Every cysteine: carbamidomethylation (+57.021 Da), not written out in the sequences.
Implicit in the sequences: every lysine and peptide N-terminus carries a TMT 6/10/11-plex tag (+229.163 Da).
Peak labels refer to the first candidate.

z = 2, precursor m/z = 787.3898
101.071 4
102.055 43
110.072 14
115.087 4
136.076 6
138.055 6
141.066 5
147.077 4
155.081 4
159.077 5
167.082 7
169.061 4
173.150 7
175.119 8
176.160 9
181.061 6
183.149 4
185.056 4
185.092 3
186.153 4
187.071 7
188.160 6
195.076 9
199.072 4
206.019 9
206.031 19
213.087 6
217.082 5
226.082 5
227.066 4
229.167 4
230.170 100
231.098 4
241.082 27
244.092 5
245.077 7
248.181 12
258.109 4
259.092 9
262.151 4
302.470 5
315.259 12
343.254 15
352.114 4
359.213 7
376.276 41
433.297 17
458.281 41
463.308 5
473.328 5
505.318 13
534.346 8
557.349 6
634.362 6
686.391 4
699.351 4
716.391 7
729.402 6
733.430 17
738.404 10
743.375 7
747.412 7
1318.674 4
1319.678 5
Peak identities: 376.276 [y_1 +K] | 505.318 [y_2 +E] | 634.362 [y_3 +E] | 733.430 [y_4 +V] | 343.254 [b_1 +I] | 458.281 [b_2 +D] | 743.375 [b_5-H3PO4] | 315.259 [a_1] | 738.404 [parent-H3PO4++] | 102.055 [Imm-E] | 230.170 [cleaved tag]
Top hit: IDTS(ph)DVEEK
Match confidence: 75%
Lower-ranked matches: IDT(ph)SDVEEK 25%
These differ only in where the modification sits.
Protein: Exosome complex component RRP45 (EXOSC9, Q06265)
Neutral mass: 1572.765 Da

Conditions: The sample under study is from Homo sapiens. Sample conditions: strain: MCF-7; material: cells; mixed conditions: estrogen; estrogen plus rapamycin. Data were collected on Q Exactive.